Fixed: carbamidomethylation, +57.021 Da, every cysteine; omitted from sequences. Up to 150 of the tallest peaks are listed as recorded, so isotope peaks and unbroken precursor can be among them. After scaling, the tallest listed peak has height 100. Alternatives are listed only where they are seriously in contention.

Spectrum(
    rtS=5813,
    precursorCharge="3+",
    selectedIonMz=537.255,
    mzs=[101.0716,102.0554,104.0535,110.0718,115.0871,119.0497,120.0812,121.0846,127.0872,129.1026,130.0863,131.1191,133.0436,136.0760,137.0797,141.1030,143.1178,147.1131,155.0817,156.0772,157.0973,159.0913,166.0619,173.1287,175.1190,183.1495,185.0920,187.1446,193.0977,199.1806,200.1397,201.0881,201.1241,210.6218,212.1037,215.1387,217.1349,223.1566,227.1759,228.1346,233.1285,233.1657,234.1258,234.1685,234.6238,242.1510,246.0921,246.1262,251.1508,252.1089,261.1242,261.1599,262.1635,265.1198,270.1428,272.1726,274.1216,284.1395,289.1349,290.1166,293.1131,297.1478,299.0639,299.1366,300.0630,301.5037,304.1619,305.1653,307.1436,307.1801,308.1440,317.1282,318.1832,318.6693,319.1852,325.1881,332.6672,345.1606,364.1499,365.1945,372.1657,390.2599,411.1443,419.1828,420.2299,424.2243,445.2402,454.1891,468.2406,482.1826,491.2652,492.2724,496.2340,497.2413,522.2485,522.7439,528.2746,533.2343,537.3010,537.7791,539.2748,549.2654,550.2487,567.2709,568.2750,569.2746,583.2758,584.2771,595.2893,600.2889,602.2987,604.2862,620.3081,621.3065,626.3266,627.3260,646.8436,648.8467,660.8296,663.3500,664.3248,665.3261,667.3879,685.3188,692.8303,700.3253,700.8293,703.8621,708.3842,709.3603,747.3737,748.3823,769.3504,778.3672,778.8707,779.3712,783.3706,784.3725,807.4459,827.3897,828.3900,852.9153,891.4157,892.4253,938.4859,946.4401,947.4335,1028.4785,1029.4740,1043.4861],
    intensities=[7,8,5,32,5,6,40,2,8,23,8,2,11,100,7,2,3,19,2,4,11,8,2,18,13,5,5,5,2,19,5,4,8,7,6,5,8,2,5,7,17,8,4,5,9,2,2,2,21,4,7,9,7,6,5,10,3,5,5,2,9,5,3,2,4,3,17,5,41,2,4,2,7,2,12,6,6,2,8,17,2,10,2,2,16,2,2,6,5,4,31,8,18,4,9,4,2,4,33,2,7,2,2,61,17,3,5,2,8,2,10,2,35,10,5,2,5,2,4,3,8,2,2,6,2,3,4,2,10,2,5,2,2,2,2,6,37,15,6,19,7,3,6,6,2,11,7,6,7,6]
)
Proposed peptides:
1. LHNMAPYYEALCK (99%)
Calculated monoisotopic mass: 1608.7429 Da
Explained intensity: 57%
Source protein: 26S proteasome non-ATPase regulatory subunit 6 (PSMD6, A0A8V0Z6E1)
Location: 47-59
Peaks accounted for: 147.1131 y(1), 307.1436 y(2), 420.2299 y(3), 491.2652 y(4), 620.3081 y(5), 783.3706 y(6), 946.4401 y(7), 1043.4861 y(8), 522.2485 y(8)++, 251.1508 b(2), 365.1945 b(3), 496.2340 b(4), 567.2709 b(5), 284.1395 b(5)++, 664.3248 b(6), 332.6672 b(6)++, 827.3897 b(7), 129.1026 y(1)-H2O, 130.0863 y(1)-NH3, 289.1349 y(2)-H2O, 290.1166 y(2)-NH3, 602.2987 y(5)-H2O, 549.2654 b(5)-H2O, 550.2487 b(5)-NH3, 223.1566 a(2), 468.2406 a(4), 539.2748 a(5), 201.0881 int. EA, 233.1285 int. PY-CO, 246.0921 int. NM, 246.1262 int. LC-CO, 252.1089 int. HN, 261.1242 int. PY, 265.1198 int. YE-CO, 274.1216 int. LC, 293.1131 int. YE, 317.1282 int. NMA, 345.1606 int. ALC, 364.1499 int. YEA, 454.1891 int. HNMA, 102.0554 imm(E), 104.0535 imm(M), 110.0718 imm(H), 133.0436 imm(C(cam)), 136.0760 imm(Y), 137.0797 imm(Y) 13C, 308.1440 y(2) 13C, 492.2724 y(4) 13C, 497.2413 b(4) 13C, 568.2750 b(5) 13C, 569.2746 b(5) 13C2, 621.3065 y(5) 13C, 665.3261 b(6) 13C, 784.3725 y(6) 13C, 828.3900 b(7) 13C

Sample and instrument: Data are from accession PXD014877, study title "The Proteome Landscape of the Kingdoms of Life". Recorded for this sample: organism: Gallus gallus; fraction: high-pH fraction 7. Protease for the digest: trypsin. Run on Q Exactive, fragmented with HCD.